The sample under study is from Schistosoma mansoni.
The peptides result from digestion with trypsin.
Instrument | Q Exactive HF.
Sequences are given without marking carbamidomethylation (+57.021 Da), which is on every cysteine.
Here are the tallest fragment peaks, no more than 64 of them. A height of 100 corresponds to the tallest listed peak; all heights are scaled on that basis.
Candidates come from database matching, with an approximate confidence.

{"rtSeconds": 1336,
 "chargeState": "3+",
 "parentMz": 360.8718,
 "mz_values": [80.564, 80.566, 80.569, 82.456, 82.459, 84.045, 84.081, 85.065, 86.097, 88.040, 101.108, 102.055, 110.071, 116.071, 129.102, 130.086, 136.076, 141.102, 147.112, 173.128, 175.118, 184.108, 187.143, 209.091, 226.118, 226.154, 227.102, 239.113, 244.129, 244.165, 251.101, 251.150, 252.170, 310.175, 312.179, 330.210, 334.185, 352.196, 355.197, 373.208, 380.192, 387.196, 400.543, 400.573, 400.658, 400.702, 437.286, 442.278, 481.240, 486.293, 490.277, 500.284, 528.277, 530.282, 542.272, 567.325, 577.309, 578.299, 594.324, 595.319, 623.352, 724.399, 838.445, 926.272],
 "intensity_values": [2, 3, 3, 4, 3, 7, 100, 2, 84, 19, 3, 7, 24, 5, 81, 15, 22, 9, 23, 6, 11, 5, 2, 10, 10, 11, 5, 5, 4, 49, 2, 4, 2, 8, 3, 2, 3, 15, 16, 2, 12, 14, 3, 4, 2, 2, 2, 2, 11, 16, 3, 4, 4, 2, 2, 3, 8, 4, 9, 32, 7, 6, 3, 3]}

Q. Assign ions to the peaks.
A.
y1+ +K	147.112
y2+ +P	244.165
y3+ +E	373.208
y4+ +I	486.293
y5+ +H	623.352
y5++	312.179
y6+ +T	724.399
b2+ +DK	244.129
b5+ +ITH	595.319
y1-H2O+	129.102
y1-NH3+	130.086
y2-H2O+	226.154
b2-H2O+	226.118
b2-NH3+	227.102
b5-H2O+	577.309
b5-NH3+	578.299
a1+	88.040
a5+	567.325
precursor-NH3+++	355.197
int TH	239.113
int HI	251.150
int ITH-H2O	334.185
int ITH	352.196
int HIE	380.192
int THIE	481.240
E-H2O immonium	84.045
K-NH3 immonium	84.081
L/I immonium	86.097
K immonium	101.108
E immonium	102.055
H immonium	110.071

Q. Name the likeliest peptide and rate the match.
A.
#1 DKITHIEPK (firm)

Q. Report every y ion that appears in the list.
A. y1, y2, y3, y4, y5 and y6.

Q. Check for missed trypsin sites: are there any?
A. 1, on the C-terminal side of K2.

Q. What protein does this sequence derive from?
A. Sulfide:quinone oxidoreductase, mitochondrial (A0A3Q0KGN3), residues 149 to 157.

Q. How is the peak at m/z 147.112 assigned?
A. Assignment for m/z 147.112: y1+, i.e. the last residue (K), charge 1+.